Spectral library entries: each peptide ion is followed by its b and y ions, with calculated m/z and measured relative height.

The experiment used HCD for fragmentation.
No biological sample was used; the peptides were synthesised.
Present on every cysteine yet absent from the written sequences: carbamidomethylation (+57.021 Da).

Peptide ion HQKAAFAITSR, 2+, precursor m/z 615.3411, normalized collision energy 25
(964.557,100) [y9]
(266.125,71) [b2]
(836.462,42) [y8]
(546.812,41) [y10^2]
(547.320,24) [y5]
(765.425,17) [y7]
(1092.616,13) [y10]
(694.388,6) [y6]
(175.119,5) [y1]
(476.283,5) [y4]
(394.220,5) [b3]
(1055.563,4) [b10]
(363.199,3) [y3]

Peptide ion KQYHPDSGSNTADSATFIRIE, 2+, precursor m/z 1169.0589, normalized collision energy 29
(557.283,100) [b4]
(936.515,35) [y8]
(959.451,22) [y18^2]
(769.363,19) [b6]
(1040.982,14) [y19^2]
(1105.011,13) [y20^2]
(890.921,10) [y17^2]
(1038.990,9) [b19^2]
(420.224,9) [b3]
(417.246,8) [y3]
(1095.532,8) [b20^2]
(1401.603,7) [b13]
(1051.542,5) [y9]
(677.398,4) [y5]
(654.336,3) [b5]
(1568.755,3) [y15]
(856.395,3) [b7]
(849.483,3) [y7]
(257.161,2) [b2]

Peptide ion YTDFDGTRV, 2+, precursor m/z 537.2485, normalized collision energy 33
(809.379,100) [y7]
(432.257,65) [y4]
(694.352,55) [y6]
(910.427,49) [y8]
(547.283,33) [y5]
(265.118,17) [b2]
(380.145,9) [b3]
(375.235,2) [y3]
(274.187,2) [y2]
(347.680,1) [y6^2]
(642.241,1) [b5]
(118.086,1) [y1]
(455.717,1) [y8^2]

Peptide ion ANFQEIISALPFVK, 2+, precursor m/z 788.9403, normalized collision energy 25
(490.302,100) [y4]
(874.540,65) [y8]
(761.456,55) [y7]
(1116.666,35) [y10]
(987.624,35) [y9]
(590.257,22) [b5]
(703.341,22) [b6]
(603.386,21) [y5]
(674.424,21) [y6]
(186.087,20) [b2]
(333.156,15) [b3]
(1244.725,13) [y11]
(1087.578,13) [b10]
(816.425,12) [b7]
(147.113,9) [y1]
(974.494,9) [b9]
(246.181,8) [y2]
(461.214,8) [b4]
(696.400,7) [y12^2]
(622.866,5) [y11^2]
(903.457,4) [b8]
(393.250,4) [y3]
(1391.793,3) [y12]
(1430.768,1) [b13]
(1331.699,1) [b12]
(1184.631,1) [b11]

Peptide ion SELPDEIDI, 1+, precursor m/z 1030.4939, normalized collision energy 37
(217.082,100) [b2]
(427.219,57) [b4]
(330.166,17) [b3]
(701.335,16) [y6]
(247.129,14) [y2]

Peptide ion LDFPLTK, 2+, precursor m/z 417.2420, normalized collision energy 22
(605.366,100) [y5]
(720.393,88) [y6]
(229.118,55) [b2]
(458.297,40) [y4]
(303.186,9) [y5^2]
(248.160,7) [y2]
(376.187,5) [b3]
(147.113,4) [y1]
(361.245,3) [y3]
(473.239,1) [b4]
(687.371,1) [b6]
(229.652,1) [y4^2]
(586.324,1) [b5]

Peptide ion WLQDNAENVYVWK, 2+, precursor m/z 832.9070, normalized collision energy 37
(333.192,100) [y2]
(595.324,43) [y4]
(432.261,31) [y3]
(147.113,28) [y1]
(300.171,28) [b2]
(808.435,13) [y6]
(694.392,10) [y5]
(937.478,8) [y7]
(428.229,6) [b3]
(1237.585,6) [y10]
(1008.515,6) [y8]
(1122.558,5) [y9]
(543.256,5) [b4]
(1365.643,3) [y11]
(728.336,3) [b6]
(971.422,2) [b8]
(1478.727,2) [y12]
(683.325,2) [y11^2]
(1070.490,2) [b9]
(857.379,1) [b7]

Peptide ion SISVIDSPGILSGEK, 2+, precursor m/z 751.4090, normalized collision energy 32
(1002.510,100) [y10]
(800.451,84) [y8]
(1115.594,81) [y11]
(201.123,78) [b2]
(887.483,68) [y9]
(288.155,53) [b3]
(533.293,38) [y5]
(420.209,36) [y4]
(1301.695,34) [y13]
(387.224,23) [b4]
(1214.663,12) [y12]
(333.177,11) [y3]
(703.398,11) [y7]
(147.113,6) [y1]
(646.377,5) [y6]
(444.245,5) [y9^2]
(500.308,4) [b5]
(400.729,3) [y8^2]
(558.301,2) [y11^2]
(276.155,2) [y2]
(615.335,1) [b6]
(702.367,1) [b7]
(352.203,1) [y7^2]

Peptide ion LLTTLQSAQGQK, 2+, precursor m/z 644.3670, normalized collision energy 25
(1061.559,100) [y10]
(746.379,99) [y7]
(227.175,80) [b2]
(618.321,70) [y6]
(531.283,66) [y10^2]
(531.289,66) [y5]
(960.511,49) [y9]
(859.463,47) [y8]
(328.223,25) [b3]
(332.193,25) [y3]
(147.113,18) [y1]
(429.271,17) [b4]
(460.251,15) [y4]
(542.355,12) [b5]
(430.235,11) [y8^2]
(587.825,8) [y11^2]
(670.413,7) [b6]
(480.759,6) [y9^2]
(275.171,4) [y2]
(956.541,4) [b9]
(1141.621,3) [b11]
(757.445,3) [b7]
(1174.643,3) [y11]

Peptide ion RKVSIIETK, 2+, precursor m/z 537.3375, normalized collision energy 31
(826.515,100) [b7]
(248.160,74) [y2]
(147.113,46) [y1]
(697.472,27) [b6]
(927.562,18) [b8]
(584.388,18) [b5]
(377.203,10) [y3]
(413.761,9) [b7^2]
(464.285,5) [b8^2]
(490.287,4) [y4]

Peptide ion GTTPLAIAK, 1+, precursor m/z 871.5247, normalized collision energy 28
(612.408,100) [y6]
(402.271,38) [y4]
(654.382,38) [b7]
(541.298,34) [b6]
(331.234,28) [y3]
(725.419,19) [b8]
(713.456,14) [y7]
(218.150,10) [y2]